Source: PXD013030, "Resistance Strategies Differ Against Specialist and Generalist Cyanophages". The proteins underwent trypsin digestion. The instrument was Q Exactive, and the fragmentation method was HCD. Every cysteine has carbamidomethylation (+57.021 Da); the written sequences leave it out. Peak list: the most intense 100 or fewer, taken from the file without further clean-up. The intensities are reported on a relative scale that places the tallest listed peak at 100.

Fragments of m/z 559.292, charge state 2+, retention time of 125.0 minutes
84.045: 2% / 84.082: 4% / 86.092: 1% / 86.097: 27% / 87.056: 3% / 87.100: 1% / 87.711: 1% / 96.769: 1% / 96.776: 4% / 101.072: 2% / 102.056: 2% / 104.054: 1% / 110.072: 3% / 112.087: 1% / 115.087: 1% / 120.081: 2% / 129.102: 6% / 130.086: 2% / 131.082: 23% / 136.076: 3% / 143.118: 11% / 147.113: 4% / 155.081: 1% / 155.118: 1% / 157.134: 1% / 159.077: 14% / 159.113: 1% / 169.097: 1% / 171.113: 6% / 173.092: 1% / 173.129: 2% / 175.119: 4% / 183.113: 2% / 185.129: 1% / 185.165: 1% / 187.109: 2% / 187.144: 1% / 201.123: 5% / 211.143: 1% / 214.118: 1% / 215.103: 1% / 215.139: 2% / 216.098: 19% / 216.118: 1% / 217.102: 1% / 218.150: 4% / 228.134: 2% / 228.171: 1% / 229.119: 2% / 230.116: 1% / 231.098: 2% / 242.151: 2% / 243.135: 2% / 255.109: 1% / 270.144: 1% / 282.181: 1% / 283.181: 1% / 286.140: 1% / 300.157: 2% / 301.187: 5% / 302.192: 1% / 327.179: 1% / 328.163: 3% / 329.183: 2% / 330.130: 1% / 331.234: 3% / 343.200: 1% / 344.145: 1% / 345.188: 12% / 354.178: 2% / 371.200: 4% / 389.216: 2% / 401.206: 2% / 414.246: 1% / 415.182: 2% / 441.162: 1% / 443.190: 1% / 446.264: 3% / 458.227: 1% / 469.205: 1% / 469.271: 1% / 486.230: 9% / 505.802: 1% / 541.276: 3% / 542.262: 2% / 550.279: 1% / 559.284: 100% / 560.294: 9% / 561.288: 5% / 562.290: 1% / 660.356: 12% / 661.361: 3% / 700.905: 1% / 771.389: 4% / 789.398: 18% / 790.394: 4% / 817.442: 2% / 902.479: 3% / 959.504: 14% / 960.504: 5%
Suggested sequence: SAGLEVDDIAK
Match confidence: moderate
Alternative assignments: SAGLEVDDLAK, very low
These differ only by I and L, which have the same mass.
Observed mass: 1116.569 Da
Labelled peaks (best match): 86.097 -> L/I immonium | 131.082 -> a2+ | 216.098 -> b3+ | 789.398 -> y7+ | 159.077 -> b2+ | 959.504 -> y9+ | 660.356 -> y6+ | 143.118 -> GL-CO internal | 129.102 -> y1-H2O+ | 171.113 -> GL internal | 201.123 -> y2-NH3+ | 561.288 -> y5+ | 301.187 -> a4+ | 960.504 -> y9+ isotope | 84.082 -> K-NH3 immonium | 218.150 -> y2+ | 790.394 -> y7+ isotope | 147.113 -> y1+ | 771.389 -> y7-H2O+ | 902.479 -> y8+ | 446.264 -> y4+ | 661.361 -> y6+ isotope | 331.234 -> y3+ | 215.139 -> LE-CO internal | 300.157 -> GLE internal | 229.119 -> EV internal | 187.109 -> VD-CO internal | 102.056 -> E immonium | 243.135 -> LE internal | 242.151 -> AGL internal | 84.045 -> E-H2O immonium | 130.086 -> y1-NH3+ | 329.183 -> b4+ | 415.182 -> DDIA internal | 344.145 -> EVD internal | 215.103 -> VD internal | 217.102 -> b3+ isotope | 330.130 -> VDD internal | 157.134 -> IA-CO internal | 458.227 -> b5+ | 185.129 -> IA internal | 87.100 -> L/I immonium isotope | 562.290 -> y5+ isotope | 302.192 -> a4+ isotope